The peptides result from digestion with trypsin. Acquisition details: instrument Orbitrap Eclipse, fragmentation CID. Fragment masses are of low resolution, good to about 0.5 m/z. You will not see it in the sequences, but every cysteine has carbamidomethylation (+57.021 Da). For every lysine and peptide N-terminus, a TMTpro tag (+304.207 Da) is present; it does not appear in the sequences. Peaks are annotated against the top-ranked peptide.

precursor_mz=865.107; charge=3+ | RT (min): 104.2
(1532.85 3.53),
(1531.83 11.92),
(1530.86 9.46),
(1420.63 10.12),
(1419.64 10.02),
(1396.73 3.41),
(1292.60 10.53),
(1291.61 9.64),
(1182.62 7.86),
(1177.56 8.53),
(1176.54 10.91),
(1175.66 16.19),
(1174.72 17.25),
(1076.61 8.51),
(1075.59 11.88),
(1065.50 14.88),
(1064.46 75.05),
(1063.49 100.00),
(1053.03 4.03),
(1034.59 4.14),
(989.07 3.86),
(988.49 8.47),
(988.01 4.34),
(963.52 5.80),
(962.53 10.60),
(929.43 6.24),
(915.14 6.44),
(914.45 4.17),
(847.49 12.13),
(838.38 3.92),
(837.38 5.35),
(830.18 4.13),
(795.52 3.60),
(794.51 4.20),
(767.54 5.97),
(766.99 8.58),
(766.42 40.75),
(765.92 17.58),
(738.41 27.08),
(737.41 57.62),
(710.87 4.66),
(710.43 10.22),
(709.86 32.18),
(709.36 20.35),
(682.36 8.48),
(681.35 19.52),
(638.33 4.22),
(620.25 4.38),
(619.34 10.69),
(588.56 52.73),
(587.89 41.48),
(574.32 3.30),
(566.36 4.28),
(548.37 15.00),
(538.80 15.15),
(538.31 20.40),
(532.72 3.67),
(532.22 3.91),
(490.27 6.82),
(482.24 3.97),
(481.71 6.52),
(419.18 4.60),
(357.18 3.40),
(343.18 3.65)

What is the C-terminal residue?
Residue: arginine (R).

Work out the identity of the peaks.
1063.49 y9
1064.46 y9 13C
737.41 b4
588.56 y10^2
587.89 b8^2
766.42 y6
709.86 b10^2
738.41 b4 13C
538.31 b7^2
765.92 b11^2
1174.72 b8
1175.66 b8 13C
1075.59 b7
619.34 y5
962.53 b6
1420.63 y12 13C
1419.64 y12
1291.61 y11
1530.86 b11
1076.61 b7 13C
988.49 b15^2
490.27 y4
929.43 y16^2
963.52 b6 13C
837.38 y7
419.18 y3
638.33 b3
914.45 b14^2
532.22 y9^2

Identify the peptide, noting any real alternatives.
FADVPQLVQDLPEAFEAEDR, confident